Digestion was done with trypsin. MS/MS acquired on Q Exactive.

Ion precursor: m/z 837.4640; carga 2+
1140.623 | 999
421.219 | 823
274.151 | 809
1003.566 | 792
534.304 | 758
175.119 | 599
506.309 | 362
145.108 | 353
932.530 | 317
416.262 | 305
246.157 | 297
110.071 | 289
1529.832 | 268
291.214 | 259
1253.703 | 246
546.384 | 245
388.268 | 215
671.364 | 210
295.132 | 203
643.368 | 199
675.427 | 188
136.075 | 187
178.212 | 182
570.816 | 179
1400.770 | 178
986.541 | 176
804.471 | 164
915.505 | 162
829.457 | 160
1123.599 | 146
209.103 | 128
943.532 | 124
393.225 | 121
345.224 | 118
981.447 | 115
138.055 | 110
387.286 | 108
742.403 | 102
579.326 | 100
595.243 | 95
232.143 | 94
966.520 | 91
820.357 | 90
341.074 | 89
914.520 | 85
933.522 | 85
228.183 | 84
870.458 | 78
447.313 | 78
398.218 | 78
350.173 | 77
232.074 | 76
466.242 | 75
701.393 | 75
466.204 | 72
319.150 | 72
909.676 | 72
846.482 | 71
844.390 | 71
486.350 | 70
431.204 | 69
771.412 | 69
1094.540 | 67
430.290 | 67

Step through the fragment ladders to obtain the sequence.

Precursor (2+) at m/z 837.4640: neutral mass 1672.913 Da.

Reading the y ions from the C-terminus, with water plus a proton (19.018) as the start:
y1 175.119: +156.101 = R
y2 447.313: +272.194 = K(+144.10)
y3 546.384: +99.071 = V
y4 675.427: +129.043 = E
y5 804.471: +129.044 = E
y6 932.530: +128.059 = Q
y7 1003.566: +71.036 = A
y8 1140.623: +137.057 = H
y9 1253.703: +113.080 = L/I
y10 1400.770: +147.067 = F
Gap between the last y ion and the whole peptide (MH+): 273.15 = E with the terminal +144.10

Starting from a proton (1.007), the b series reads from the N-terminus:
b1 274.151: +273.144 = E with the terminal +144.10
b2 421.219: +147.068 = F
b3 534.304: +113.085 = L/I
b4 671.364: +137.060 = H
b5 742.403: +71.039 = A
b6 870.458: +128.055 = Q

(itraq4)-EFLHAQEEVK(itraq4)R matches; calculated mass 1672.914 Da. Caveat: nothing in these steps tells L from I.

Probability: 99%
Assigned peaks: 110.071 Imm-H; 145.108 whole tag; 175.119 y1+; 209.103 internal HA; 246.157 a1+; 274.151 b1+; 393.225 a2+; 398.218 internal FLH; 421.219 b2+; 430.290 y2-NH3+; 447.313 y2+; 466.204 internal HAQE; 506.309 a3+; 534.304 b3+; 546.384 y3+; 570.816 y8++; 643.368 a4+; 671.364 b4+; 675.427 y4+; 742.403 b5+; 804.471 y5+; 870.458 b6+; 914.520 y6-H2O+; 915.505 y6-NH3+; 932.530 y6+; 986.541 y7-NH3+; 1003.566 y7+; 1123.599 y8-NH3+; 1140.623 y8+; 1253.703 y9+; 1400.770 y10+